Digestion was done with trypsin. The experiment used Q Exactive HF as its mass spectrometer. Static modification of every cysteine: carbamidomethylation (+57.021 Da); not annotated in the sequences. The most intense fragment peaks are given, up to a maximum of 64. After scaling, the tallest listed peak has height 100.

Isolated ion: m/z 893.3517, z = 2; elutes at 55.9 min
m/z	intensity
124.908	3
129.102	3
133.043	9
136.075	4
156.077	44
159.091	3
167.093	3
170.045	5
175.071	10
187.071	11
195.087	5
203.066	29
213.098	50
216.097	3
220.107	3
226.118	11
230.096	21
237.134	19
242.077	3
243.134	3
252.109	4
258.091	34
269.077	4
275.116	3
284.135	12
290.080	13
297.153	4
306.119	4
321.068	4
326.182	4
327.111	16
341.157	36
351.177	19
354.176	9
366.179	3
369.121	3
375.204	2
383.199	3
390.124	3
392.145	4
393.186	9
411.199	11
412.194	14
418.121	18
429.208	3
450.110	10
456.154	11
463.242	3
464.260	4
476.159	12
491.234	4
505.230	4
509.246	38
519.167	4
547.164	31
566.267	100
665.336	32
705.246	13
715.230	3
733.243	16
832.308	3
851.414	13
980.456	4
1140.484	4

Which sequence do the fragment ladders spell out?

Precursor neutral mass is 1784.689 Da (m/z 893.3517, charge state 2+).

y series, C-terminal residue first, counted from water plus a proton (19.018):
y1 156.077: +137.059 = H
y2 213.098: +57.021 = G
y3 284.135: +71.037 = A
y4 341.157: +57.022 = G
y5 412.194: +71.037 = A
y6 509.246: +97.052 = P
y7 566.267: +57.021 = G
y8 665.336: +99.069 = V
y9 851.414: +186.078 = W
y10 980.456: +129.042 = E
y11 1140.484: +160.028 = C(+57.02)
The last y ion falls 645.21 short of MH+, which corresponds to a gap that this step does not resolve

Reading, N- to C-terminus: {645.21}CEWVGPAGAGH (unresolved stretches are given as masses).

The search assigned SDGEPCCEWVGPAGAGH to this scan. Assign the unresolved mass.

645.21 Da is SDGEPC[Carbamidomethyl], whose residues add up to 645.206.
Its calculated mass is 1784.688 Da, and the precursor gives 1784.689.

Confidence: confident
Assigned peaks: immonium C(cam) (133.043), y1 (156.077), immonium W (159.091), a2 (175.071), int GE (187.071), y2-H2O (195.087), b2 (203.066), y2 (213.098), int GPA (226.118), int PC-CO (230.096), b3-H2O (242.077), int PC (258.091), y3 (284.135), int CE (290.080), int PAGA (297.153), int CC (321.068), y4 (341.157), int PAGAG (354.176), y5 (412.194), int PCC (418.121), int CCE (450.110), int CEW (476.159), y6 (509.246), int EPCC (547.164), y7 (566.267), y8 (665.336), int PCCEW (733.243), int PCCEWV (832.308), y9 (851.414), y10 (980.456), y11 (1140.484)